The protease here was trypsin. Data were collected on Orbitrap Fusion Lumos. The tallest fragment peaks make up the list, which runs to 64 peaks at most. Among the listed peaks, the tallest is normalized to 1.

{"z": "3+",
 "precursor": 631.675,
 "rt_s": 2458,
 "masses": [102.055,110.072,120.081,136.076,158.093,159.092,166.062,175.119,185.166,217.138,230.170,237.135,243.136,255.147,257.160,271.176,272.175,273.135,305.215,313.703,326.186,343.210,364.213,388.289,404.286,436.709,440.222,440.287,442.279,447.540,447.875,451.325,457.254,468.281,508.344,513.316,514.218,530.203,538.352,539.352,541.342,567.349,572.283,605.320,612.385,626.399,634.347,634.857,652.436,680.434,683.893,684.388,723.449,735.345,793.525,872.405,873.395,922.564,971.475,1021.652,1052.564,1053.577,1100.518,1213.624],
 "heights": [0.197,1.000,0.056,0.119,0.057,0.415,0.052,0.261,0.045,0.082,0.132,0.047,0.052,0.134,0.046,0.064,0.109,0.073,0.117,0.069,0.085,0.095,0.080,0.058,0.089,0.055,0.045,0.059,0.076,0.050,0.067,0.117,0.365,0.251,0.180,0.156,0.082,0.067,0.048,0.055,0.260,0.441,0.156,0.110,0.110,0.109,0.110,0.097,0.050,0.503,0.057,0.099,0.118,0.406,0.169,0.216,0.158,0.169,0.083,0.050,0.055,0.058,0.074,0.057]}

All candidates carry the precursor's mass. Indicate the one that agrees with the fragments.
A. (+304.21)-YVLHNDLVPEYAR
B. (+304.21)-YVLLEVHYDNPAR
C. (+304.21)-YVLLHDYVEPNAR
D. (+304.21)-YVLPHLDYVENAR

It's B: (+304.21)-YVLLEVHYDNPAR. How many b and y ions match? 4 for A, 14 for B, 7 for C and 4 for D.

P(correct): 90%
Ion assignments: immonium H at 110.072, b3 at 680.434, b2 at 567.349, y6 at 735.345, y4 at 457.254, y1 at 175.119, b1 at 468.281, y7 at 872.405, immonium E at 102.055, b4 at 793.525, b5 at 922.564, y5 at 572.283, immonium Y at 136.076, tag ion at 305.215, y3 at 343.210, y3-NH3 at 326.186, y8 at 971.475, y9 at 1100.518, internal HYDN at 530.203, a1 at 440.287, y1-NH3 at 158.093, y7^2 at 436.709, a2 at 539.352, internal LE at 243.136, a3 at 652.436, internal VH at 237.135, y4-NH3 at 440.222